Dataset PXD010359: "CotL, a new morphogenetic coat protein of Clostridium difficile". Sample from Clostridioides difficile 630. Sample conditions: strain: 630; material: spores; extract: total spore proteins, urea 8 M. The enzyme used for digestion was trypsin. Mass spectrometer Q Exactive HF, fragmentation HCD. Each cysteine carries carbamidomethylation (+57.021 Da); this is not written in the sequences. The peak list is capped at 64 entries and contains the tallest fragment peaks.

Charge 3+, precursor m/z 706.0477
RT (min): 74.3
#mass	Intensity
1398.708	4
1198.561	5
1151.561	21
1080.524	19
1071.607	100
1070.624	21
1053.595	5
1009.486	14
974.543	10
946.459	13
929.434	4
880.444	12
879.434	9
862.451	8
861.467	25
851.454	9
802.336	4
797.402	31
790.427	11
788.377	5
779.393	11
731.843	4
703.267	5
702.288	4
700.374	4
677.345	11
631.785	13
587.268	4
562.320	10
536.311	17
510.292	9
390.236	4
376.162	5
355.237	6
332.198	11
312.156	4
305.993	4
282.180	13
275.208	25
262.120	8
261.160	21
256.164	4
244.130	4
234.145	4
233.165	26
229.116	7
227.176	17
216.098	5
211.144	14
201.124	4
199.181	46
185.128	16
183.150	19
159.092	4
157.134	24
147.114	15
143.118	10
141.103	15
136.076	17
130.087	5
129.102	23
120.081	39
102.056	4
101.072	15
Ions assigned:
y1	147.114
y2	275.208
y3	390.236
y5	562.320
y6	677.345
y7	790.427
y8	861.467
y9	974.543
y10	1071.607
y10^2	536.311
b2	227.176
b3	355.237
b8	946.459
y1-18	129.102
y1-17	130.087
y10-18	1053.595
b8-17	929.434
a2	199.181
precursor-17^3	700.374
IA-28 internal	157.134
PI-28 internal	183.150
IA internal	185.128
LD-28 internal	201.124
PI internal	211.144
QS internal	216.098
LD internal	229.116
N(+0.98)K internal	244.130
FN internal	262.120
PIA internal	282.180
FNN internal	376.162
PIALD internal	510.292
Q immonium	101.072
E immonium	102.056
F immonium	120.081
Sequences that fit:
#1 LLQSEFNNVPIALDTAN(+0.98)KK - 99%
Calculated monoisotopic mass: 2115.1212 Da | Precursor mass error: +0.0 ppm | Protein: Bifunctional carbon monoxide dehydrogenase/acetyl-CoA synthase, methyltransferase subunit (CD630_07270, Q189S6) | Organism: Clostridioides difficile | Neutral mass: 2115.121 Da | Residues whose order the peaks leave open: S4-N8, T15-A16